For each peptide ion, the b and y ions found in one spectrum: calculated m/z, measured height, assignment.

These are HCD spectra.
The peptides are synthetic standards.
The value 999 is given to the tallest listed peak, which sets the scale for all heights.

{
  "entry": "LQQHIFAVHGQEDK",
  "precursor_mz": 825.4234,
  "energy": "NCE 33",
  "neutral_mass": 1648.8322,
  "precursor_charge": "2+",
  "MZ": [147.113, 242.150, 262.140, 370.208, 391.182, 507.267, 519.241, 566.307, 576.262, 620.352, 640.823, 704.852, 713.321, 752.371, 767.420, 812.390, 838.457, 883.427, 937.525, 1030.495, 1074.584, 1143.579, 1280.638, 1408.697],
  "ab": [207, 640, 207, 371, 105, 647, 107, 109, 696, 477, 143, 107, 774, 95, 153, 338, 171, 361, 156, 999, 73, 593, 419, 118],
  "annotation": ["y1", "b2", "y2", "b3", "y3", "b4", "y4", "b10 2+", "y5", "b5", "y11 2+", "y12 2+", "y6", "b13 2+", "b6", "y7", "b7", "y8", "b8", "y9", "b9", "y10", "y11", "y12"]
}

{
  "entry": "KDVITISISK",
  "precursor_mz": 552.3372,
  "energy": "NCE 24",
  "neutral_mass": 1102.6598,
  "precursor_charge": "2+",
  "MZ": [147.113, 234.145, 244.129, 343.198, 347.229, 434.261, 456.282, 479.284, 547.345, 557.329, 648.393, 670.413, 757.445, 761.477, 860.545, 870.529, 957.562, 975.572],
  "ab": [160, 301, 261, 209, 51, 182, 191, 22, 126, 58, 471, 83, 59, 387, 429, 134, 107, 999],
  "annotation": ["y1", "y2", "b2", "b3", "y3", "y4", "b4", "b9 2+", "y5", "b5", "y6", "b6", "b7", "y7", "y8", "b8", "b9", "y9"]
}

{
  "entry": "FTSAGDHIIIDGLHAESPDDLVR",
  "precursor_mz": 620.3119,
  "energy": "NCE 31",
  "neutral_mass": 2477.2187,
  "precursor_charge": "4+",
  "MZ": [175.119, 249.123, 274.187, 357.693, 358.654, 387.271, 401.209, 415.196, 502.298, 569.778, 617.325, 626.320, 634.002, 654.831, 672.345, 691.352, 712.344, 714.378, 715.031, 739.375, 744.041, 768.886, 777.724, 801.410, 825.428, 829.384, 881.970, 930.453, 931.458, 942.468, 950.500, 1001.490, 1036.524, 1138.549, 1423.681],
  "ab": [57, 263, 9, 18, 14, 93, 17, 9, 79, 247, 16, 12, 81, 189, 29, 106, 69, 131, 130, 9, 999, 131, 386, 156, 245, 8, 83, 168, 64, 8, 20, 190, 16, 34, 6],
  "annotation": ["y1", "b2", "y2", "y6 2+", "b7 2+", "y3", "y7 2+", "b8 2+", "y4", "y10 2+", "y5", "y11 2+", "y17 3+", "y12 2+", "y18 3+", "y19 3+", "y13 2+", "y6", "y20 3+", "b14 2+", "y21 3+", "y14 2+", "y22 3+", "y7", "y15 2+", "b8", "y16 2+", "y8", "b18 2+", "b9", "y17 2+", "y9", "y19 2+", "y10", "y13"]
}

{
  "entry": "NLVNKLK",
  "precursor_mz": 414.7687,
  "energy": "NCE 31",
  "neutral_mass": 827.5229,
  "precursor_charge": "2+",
  "MZ": [147.113, 228.134, 260.197, 301.205, 327.203, 357.747, 388.292, 441.246, 502.335, 569.341, 601.403, 682.425, 714.487],
  "ab": [122, 275, 110, 20, 95, 96, 107, 8, 383, 9, 999, 32, 118],
  "annotation": ["y1", "b2", "y2", "y5 2+", "b3", "y6 2+", "y3", "b4", "y4", "b5", "y5", "b6", "y6"]
}

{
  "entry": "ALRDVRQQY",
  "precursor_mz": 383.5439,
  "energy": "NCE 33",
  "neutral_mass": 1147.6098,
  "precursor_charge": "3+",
  "MZ": [171.118, 182.081, 185.128, 228.632, 341.230, 356.217, 420.246, 456.257, 482.752, 484.275, 539.294, 555.325, 594.299, 711.426, 839.485],
  "ab": [14, 511, 85, 75, 115, 999, 710, 937, 60, 593, 80, 131, 45, 57, 25],
  "annotation": ["b3 2+", "y1", "b2", "b4 2+", "b3", "b6 2+", "b7 2+", "b4", "y7 2+", "b8 2+", "y8 2+", "b5", "y4", "b6", "b7"]
}